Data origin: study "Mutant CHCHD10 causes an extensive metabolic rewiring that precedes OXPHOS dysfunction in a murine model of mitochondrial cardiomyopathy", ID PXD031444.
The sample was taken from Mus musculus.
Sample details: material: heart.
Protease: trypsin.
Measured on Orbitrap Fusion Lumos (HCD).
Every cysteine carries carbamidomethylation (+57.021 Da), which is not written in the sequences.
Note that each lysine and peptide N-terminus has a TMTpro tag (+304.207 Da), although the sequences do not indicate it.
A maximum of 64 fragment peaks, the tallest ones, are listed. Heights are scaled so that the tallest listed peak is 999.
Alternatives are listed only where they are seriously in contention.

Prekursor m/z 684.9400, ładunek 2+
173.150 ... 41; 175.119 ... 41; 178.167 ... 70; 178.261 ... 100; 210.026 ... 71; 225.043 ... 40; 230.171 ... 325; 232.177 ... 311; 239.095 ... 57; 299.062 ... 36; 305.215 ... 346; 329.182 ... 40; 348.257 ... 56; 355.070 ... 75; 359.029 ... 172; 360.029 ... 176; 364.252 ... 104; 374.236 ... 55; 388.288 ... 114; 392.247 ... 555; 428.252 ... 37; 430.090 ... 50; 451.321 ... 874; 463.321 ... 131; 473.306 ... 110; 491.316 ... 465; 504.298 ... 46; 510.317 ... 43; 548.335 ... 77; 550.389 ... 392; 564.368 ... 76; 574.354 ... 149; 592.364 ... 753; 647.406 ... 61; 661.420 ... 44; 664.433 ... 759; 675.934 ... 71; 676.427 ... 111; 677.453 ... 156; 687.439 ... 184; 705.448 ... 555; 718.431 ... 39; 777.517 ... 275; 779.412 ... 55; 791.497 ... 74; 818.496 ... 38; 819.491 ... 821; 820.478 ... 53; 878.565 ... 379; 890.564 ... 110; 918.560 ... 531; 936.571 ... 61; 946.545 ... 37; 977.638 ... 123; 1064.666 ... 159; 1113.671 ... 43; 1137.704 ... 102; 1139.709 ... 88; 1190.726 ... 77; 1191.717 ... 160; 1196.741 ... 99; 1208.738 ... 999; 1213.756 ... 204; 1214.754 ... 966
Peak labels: 451.321 is y1 | 550.389 is y2 | 664.433 is y3 | 777.517 is y4 | 878.565 is y5 | 977.638 is y6 | 392.247 is b1 | 491.316 is b2 | 592.364 is b3 | 705.448 is b4 | 819.491 is b5 | 918.560 is b6 | 647.406 is y3-NH3 | 473.306 is b2-H2O | 574.354 is b3-H2O | 687.439 is b4-H2O | 364.252 is a1 | 463.321 is a2 | 564.368 is a3 | 677.453 is a4 | 791.497 is a5 | 890.564 is a6 | 675.934 is p-H2O++ | 676.427 is p-NH3++ | 329.182 is internal TIN | 428.252 is internal VTIN | 305.215 is cleaved tag
Best candidate: SVTINVK
Est. probability: 99%
PTMs: only the fixed ones | Bonds covered: 6 of 6 | Species: Mus musculus | Neutral mass: 1367.865 Da